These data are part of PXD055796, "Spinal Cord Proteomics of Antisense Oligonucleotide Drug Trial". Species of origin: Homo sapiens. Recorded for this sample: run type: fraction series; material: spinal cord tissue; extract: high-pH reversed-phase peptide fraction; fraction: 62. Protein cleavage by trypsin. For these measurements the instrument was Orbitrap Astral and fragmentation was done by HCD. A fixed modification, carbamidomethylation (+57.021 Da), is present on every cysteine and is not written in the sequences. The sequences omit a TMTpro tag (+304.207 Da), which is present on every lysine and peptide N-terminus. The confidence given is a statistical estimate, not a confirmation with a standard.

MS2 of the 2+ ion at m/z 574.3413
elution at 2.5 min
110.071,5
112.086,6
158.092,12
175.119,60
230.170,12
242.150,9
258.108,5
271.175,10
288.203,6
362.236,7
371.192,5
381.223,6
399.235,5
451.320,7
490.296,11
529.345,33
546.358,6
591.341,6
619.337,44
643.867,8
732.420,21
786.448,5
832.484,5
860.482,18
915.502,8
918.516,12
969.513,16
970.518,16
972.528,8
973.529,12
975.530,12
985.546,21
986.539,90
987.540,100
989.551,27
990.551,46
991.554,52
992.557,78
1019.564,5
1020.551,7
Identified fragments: 175.119 = y1 +R | 288.203 = y2 +L | 529.345 = y5 +LGA | 786.448 = y7 +QE | 362.236 = b1 +G | 490.296 = b2 +Q | 619.337 = b3 +E | 732.420 = b4 +L | 860.482 = b6 +GA | 158.092 = y1-NH3 | 271.175 = y2-NH3 | 399.235 = y4-NH3 | 591.341 = a3 | 832.484 = a6 | 242.150 = internal-LGA | 371.192 = internal-QEL | 112.086 = immonium R-NH3
Hits:
  GQELGALR [weak, 40%]
  ANELQLR [weak, 40%]
The evidence is split between these peptides.
Observed mass: 1146.668 Da